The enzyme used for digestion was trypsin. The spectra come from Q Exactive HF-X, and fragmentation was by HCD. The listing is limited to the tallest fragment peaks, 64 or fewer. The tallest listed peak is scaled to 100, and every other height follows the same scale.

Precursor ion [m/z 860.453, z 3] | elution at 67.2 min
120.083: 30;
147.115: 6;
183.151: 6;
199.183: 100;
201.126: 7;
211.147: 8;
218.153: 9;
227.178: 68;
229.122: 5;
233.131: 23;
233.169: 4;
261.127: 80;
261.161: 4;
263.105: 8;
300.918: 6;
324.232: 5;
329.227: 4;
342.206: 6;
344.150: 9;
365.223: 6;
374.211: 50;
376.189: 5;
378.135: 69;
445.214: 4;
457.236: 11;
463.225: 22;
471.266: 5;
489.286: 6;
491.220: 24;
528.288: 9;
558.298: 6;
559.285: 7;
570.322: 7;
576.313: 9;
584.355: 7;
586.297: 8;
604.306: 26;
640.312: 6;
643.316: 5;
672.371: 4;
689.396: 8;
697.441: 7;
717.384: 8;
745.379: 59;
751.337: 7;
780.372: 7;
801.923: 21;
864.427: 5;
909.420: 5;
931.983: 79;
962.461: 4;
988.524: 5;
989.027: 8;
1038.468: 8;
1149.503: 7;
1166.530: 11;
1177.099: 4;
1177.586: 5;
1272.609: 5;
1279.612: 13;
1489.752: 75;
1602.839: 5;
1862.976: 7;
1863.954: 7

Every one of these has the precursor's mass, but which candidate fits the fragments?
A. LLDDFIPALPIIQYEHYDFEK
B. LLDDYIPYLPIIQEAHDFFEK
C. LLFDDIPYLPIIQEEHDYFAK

C, that is, LLFDDIPYLPIIQEEHDYFAK.

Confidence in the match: 99%
Assigned peaks: y1+ = 147.12 | y2+ = 218.15 | y3+ = 365.22 | y4+ = 528.29 | y5+ = 643.32 | y6+ = 780.37 | y7+ = 909.42 | y8+ = 1038.47 | y9+ = 1166.53 | y10+ = 1279.61 | y10++ = 640.31 | y12+ = 1489.75 | y12++ = 745.38 | y13+ = 1602.84 | y13++ = 801.92 | y15++ = 931.98 | y16++ = 988.52 | y19++ = 1177.10 | b2+ = 227.18 | b5+ = 604.31 | b6+ = 717.38 | y2-NH3+ = 201.13 | y9-NH3+ = 1149.50 | b4-H2O+ = 471.27 | b5-H2O+ = 586.30 | a2+ = 199.18 | a5+ = 576.31 | a6+ = 689.40 | internal IP-CO = 183.15 | internal IP = 211.15 | internal DI = 229.12 | internal PY-CO = 233.13 | internal LF-CO = 233.17 | internal PY = 261.13 | internal LF = 261.16 | internal FD = 263.11 | internal LPI = 324.23 | internal DDI = 344.15 | internal IPY = 374.21 | internal LFD = 376.19 | internal FDD = 378.14 | internal LFDD = 491.22 | internal PYLPI = 584.36 | internal PYLPII = 697.44 | immonium F = 120.08 | y16++ iso1 = 989.03